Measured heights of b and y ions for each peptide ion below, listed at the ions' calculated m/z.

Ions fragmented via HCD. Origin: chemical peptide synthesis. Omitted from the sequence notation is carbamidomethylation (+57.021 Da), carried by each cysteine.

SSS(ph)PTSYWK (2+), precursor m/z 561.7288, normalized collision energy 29
147.113	31	y1
175.071	35	b2
333.192	26	y2
342.070	15	b3
391.198	20	y6^2+
496.255	16	y3
518.213	9	y8^2+
583.287	22	y4
684.335	20	y5
781.388	100	y6
948.386	15	y7

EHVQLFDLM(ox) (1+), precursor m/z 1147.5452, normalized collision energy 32
166.053	8	y1
267.109	78	b2
279.137	12	y2
366.177	100	b3
394.164	5	y3
494.236	87	b4
541.233	13	y4
607.320	70	b5
754.388	28	b6
782.375	6	y6
869.415	51	b7
982.499	22	b8
1018.503	5	y8

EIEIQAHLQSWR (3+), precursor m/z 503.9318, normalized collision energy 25
175.119	3	y1
243.134	10	b2
361.198	2	y2
372.177	2	b3
413.720	20	y6^2+
448.230	10	y3
449.238	52	y7^2+
513.267	72	y8^2+
569.809	75	y9^2+
576.289	11	y4
634.331	100	y10^2+
689.373	13	y5
690.873	4	y11^2+
826.432	9	y6
897.469	8	y7
1025.528	2	y8